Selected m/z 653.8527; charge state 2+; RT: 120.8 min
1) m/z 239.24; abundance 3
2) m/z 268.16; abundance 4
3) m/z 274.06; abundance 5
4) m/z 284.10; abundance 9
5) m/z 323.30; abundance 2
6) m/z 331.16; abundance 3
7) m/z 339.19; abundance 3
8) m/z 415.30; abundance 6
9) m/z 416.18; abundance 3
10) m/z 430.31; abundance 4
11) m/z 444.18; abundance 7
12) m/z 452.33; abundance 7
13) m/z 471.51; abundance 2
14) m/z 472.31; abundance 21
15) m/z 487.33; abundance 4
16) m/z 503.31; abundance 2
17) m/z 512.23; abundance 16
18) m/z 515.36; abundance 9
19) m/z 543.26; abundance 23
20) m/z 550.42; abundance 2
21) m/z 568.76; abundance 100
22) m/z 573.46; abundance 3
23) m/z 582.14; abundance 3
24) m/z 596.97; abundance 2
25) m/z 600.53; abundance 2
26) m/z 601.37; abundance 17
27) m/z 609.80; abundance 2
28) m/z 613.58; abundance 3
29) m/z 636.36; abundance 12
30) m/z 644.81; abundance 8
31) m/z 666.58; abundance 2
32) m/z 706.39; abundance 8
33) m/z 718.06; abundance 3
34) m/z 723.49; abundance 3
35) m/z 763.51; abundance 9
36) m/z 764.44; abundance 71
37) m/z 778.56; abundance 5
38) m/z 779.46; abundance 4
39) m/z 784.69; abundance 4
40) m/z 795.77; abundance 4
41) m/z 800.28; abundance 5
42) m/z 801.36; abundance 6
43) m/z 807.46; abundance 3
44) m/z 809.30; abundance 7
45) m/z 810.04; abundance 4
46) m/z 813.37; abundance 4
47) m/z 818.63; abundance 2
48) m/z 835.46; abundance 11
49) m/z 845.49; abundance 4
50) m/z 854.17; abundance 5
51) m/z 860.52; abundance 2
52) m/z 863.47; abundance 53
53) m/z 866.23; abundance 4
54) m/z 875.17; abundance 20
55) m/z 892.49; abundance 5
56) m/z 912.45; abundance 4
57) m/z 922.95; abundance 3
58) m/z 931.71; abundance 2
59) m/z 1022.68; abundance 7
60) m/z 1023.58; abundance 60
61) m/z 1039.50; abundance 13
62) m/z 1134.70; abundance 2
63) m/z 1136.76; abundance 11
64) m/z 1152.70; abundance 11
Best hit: GLLC(+57.02)VYEGFLK(+8.01) (0.99)
Elemental formula: C55[13C]6H95N11[15N]2O16S
Theoretical neutral mass: 1305.6882 Da
Error: +2.0 ppm
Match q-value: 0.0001
Taxon: Staphylococcus aureus
Observed mass: 1305.691 Da
Stretches of unproven order: G1-L2
Fragment matches:
y2: 268.16
b3: 284.10
y3: 415.30
b4: 444.18
y4: 472.31
y8++: 512.23
a5: 515.36
b5: 543.26
y9++: 568.76
y5: 601.37
b6: 706.39
y6: 764.44
a7: 807.46
b7: 835.46
y7-H2O: 845.49
y7: 863.47
b8: 892.49
y8: 1023.58
b9: 1039.50
y9: 1136.76
b10: 1152.70

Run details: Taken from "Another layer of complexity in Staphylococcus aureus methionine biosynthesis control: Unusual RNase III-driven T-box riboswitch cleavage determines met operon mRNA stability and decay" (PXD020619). The sample material stems from Staphylococcus aureus subsp. aureus str. Newman. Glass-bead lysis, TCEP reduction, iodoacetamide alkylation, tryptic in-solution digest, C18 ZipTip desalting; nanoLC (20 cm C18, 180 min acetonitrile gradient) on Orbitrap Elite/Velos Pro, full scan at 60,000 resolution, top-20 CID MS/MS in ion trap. The protein sample was treated with trypsin for digestion. The fragments were produced by CID. Fragment masses are of low resolution, good to about 0.5 m/z.